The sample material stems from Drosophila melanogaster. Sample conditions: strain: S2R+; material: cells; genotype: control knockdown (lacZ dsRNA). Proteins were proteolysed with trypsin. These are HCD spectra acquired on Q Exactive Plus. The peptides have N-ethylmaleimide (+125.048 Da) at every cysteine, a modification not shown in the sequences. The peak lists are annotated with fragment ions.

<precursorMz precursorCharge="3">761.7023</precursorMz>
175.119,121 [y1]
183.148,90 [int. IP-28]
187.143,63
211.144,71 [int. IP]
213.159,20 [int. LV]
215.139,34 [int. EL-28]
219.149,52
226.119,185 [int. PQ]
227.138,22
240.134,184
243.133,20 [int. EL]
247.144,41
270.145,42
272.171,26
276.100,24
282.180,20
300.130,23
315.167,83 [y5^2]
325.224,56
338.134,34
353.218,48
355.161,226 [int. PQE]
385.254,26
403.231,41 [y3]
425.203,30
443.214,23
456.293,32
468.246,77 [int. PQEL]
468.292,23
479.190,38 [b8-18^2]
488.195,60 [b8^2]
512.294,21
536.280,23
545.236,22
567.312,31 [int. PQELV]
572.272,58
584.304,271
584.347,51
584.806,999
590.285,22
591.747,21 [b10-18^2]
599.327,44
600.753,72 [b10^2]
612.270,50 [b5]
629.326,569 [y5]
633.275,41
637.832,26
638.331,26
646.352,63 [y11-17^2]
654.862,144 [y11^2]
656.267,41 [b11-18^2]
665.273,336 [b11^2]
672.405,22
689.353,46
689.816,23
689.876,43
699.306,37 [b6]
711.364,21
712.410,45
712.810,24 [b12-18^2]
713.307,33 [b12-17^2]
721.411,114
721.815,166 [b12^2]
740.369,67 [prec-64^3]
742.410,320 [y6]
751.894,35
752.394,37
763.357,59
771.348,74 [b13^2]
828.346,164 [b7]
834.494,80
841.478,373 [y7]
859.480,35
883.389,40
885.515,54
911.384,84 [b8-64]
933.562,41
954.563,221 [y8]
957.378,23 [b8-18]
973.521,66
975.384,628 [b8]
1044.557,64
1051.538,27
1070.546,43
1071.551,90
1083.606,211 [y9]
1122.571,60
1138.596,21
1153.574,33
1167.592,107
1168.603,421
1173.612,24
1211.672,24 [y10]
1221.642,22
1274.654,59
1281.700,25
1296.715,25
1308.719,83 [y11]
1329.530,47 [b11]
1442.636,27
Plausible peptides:
* RPNEDSEM[+15.9949]PQELVIPELDR, probability 99%
Monoisotopic mass: 2282.0849 Da
Precursor error: +0.1 ppm
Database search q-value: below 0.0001
From protein: Toutatis, isoform E (tou, A8DYA3)
Taxon: Drosophila melanogaster
Likely interfering peptide: AAPLPPGEDLLAAER [z=2] - b3 at 240.134; b4 at 353.218; y6 at 672.405; y10 at 1070.546